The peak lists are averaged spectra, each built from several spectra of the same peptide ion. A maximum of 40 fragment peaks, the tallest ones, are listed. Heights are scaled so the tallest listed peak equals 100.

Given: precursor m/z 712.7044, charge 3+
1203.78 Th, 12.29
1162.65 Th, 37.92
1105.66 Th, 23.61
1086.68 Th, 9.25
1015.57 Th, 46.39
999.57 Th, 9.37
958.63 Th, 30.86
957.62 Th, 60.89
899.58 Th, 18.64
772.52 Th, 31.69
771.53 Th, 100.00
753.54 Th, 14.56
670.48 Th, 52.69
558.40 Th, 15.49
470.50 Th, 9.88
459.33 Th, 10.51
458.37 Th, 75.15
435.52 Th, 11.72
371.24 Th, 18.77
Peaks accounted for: 371.24: y3; 458.37: y4; 670.48: y6; 771.53: y7; 957.62: y8; 1203.78: y10; 753.54: y7-H2O; 1086.68: y9-H2O; 459.33: y4 iso1; 772.52: y7 iso1; 958.63: y8 iso1
Candidate peptides:
  QLQAHGNPSVFWTIVSSHK | 90%
Mods: none; Molecular formula: C97H146N28O27; Stretches of unproven order: Q1-S9, V10-F11, I14-V15, S17-K19

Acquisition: In terms of species, the sample is from Zea mays. The data were collected using HCD fragmentation. Fragment m/z values are accurate only to about 0.5.